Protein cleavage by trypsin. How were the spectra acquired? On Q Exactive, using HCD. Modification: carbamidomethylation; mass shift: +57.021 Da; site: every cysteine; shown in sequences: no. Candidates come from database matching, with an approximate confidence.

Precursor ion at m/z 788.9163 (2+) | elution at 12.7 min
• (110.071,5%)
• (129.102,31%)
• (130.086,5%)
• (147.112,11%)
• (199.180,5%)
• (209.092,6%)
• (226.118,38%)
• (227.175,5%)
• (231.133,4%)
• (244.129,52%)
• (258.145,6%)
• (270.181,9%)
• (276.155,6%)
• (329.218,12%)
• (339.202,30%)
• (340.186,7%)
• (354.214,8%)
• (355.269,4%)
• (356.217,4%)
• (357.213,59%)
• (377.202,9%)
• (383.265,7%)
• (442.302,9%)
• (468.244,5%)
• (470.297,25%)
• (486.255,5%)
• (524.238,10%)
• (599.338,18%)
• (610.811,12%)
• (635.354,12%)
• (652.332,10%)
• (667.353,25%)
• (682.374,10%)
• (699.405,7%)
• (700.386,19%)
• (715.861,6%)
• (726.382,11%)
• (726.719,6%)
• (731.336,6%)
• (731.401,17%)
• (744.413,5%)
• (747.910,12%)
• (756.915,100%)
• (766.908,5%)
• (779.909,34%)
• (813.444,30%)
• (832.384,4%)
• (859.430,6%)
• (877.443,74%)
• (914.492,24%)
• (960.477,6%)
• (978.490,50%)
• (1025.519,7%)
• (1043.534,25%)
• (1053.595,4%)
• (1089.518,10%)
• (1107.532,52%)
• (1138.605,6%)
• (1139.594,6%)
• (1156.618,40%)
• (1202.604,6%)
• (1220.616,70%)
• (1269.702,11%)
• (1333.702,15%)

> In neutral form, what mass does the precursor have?
1575.818 Da; that is (m/z − 1.00728) times 2.

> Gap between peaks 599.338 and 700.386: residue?
The spacing comes out at 101.048. That corresponds to threonine (T), residue mass 101.048.

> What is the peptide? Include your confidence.
- DKILETPQKM(+15.99)TEK: 99%

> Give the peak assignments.
| m/z | ion |
|---|---|
| 129.102 | y1-H2O |
| 130.086 | y1-NH3 |
| 147.112 | y1 |
| 199.180 | IL-CO internal |
| 226.118 | b2-H2O |
| 227.175 | IL internal |
| 244.129 | b2 |
| 258.145 | y2-H2O |
| 276.155 | y2 |
| 329.218 | a3 |
| 339.202 | b3-H2O |
| 340.186 | b3-NH3 |
| 354.214 | PQK internal |
| 355.269 | KIL internal |
| 356.217 | ILE internal |
| 357.213 | b3 |
| 377.202 | y3 |
| 442.302 | a4 |
| 470.297 | b4 |
| 524.238 | y4 |
| 599.338 | b5 |
| 610.811 | y10^2 |
| 635.354 | y11-CH4SO^2 |
| 652.332 | y5 |
| 667.353 | y11^2 |
| 682.374 | b6-H2O |
| 699.405 | y12-CH4SO^2 |
| 700.386 | b6 |
| 715.861 | b12^2 |
| 731.336 | PQKM(+15.99)TE internal |
| 731.401 | y12^2 |
| 756.915 | prec-CH4SO^2 |
| 779.909 | prec-H2O^2 |
| 813.444 | y7-CH4SO |
| 859.430 | y7-H2O |
| 877.443 | y7 |
| 914.492 | y8-CH4SO |
| 960.477 | y8-H2O |
| 978.490 | y8 |
| 1043.534 | y9-CH4SO |
| 1053.595 | b9 |
| 1089.518 | y9-H2O |
| 1107.532 | y9 |
| 1156.618 | y10-CH4SO |
| 1202.604 | y10-H2O |
| 1220.616 | y10 |
| 1269.702 | y11-CH4SO |
| 1333.702 | y11 |